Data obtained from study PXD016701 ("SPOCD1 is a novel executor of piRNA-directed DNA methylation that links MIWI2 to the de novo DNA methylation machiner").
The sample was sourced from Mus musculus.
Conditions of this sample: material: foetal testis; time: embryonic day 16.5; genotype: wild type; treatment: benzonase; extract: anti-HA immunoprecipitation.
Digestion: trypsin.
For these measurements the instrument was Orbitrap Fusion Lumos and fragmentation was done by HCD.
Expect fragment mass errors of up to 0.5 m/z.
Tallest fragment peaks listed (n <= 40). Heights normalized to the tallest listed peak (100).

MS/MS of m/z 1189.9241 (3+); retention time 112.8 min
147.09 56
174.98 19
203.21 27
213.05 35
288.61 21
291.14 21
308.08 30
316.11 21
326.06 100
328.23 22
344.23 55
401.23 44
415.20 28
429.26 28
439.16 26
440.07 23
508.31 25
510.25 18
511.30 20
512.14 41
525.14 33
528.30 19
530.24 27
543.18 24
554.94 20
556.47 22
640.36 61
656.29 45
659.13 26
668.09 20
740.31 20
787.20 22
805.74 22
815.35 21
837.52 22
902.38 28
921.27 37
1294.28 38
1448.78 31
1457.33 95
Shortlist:
1. ETLLAQPVEWKPSGTEQC(cam)QDASPLSVEGELLR, probability 0.90
Elemental formula: C154H247N41O54S; Calculated monoisotopic mass: 3566.7563 Da; Precursor error: -1.6 ppm; Intensity explained: 46%; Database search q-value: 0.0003; Protein: Midasin (Mdn1, A2ANY6); Position in protein: 4015-4046; Species: Mus musculus; Measured neutral mass: 3566.750 Da; Residues the ladder does not order: E1-L3, L4-A5, P7-E9, W10-S13, G14-Q17, C18-P23, V26-G28
Labelled peaks: 174.98: y1, 213.05: b2-18, 316.11: a3, 326.06: b3-18, 344.23: b3, 401.23: y3, 429.26: a4, 439.16: b4-18, 508.31: y9^2, 510.25: b5-18, 528.30: b5, 530.24: y4, 656.29: b6, 740.31: b13^2, 815.35: y7, 837.52: y15^2, 902.38: y8, 1294.28: y23^2